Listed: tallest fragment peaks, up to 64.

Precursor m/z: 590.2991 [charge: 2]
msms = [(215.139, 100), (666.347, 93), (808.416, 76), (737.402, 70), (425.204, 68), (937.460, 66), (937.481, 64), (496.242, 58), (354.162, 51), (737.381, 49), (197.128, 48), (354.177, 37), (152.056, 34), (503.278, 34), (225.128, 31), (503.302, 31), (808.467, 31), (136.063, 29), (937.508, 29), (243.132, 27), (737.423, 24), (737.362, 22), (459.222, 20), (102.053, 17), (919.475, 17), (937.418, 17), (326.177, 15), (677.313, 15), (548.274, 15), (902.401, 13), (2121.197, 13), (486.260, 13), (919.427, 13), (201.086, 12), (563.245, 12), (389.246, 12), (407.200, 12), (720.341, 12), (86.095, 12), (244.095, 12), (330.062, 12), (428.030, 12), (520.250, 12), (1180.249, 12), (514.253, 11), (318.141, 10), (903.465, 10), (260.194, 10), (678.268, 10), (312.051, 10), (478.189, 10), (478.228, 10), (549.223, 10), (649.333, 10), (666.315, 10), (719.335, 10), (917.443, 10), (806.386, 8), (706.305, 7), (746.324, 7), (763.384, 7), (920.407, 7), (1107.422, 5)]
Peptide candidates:
1. EIEAAYNELK [99%]
Modified residues: none
Monoisotopic mass: 1178.5819 Da
Bonds covered: 7 of 9
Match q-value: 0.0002
Protein: Spermidine/putrescine-binding periplasmic protein (potD, P0AFK9)
Order not shown by the fragments: E1-I2, L9-K10
Assignments: 260.194 y2, 389.246 y3, 503.278 y4, 666.347 y5, 737.381 y6, 808.416 y7, 937.460 y8, 243.132 b2, 514.253 b5, 677.313 b6, 920.407 b8, 486.260 y4-NH3, 354.162 b3-H2O, 425.204 b4-H2O, 496.242 b5-H2O, 902.401 b8-H2O, 215.139 a2, 201.086 EA internal, 478.189 AYNE internal, 86.095 L/I immonium

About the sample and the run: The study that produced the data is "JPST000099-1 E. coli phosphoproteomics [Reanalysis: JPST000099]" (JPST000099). The sample material stems from Escherichia coli. Recorded for this sample: extract: phosphopeptide enrichment. For digestion, trypsin was used. Source instrument: TripleTOF 5600.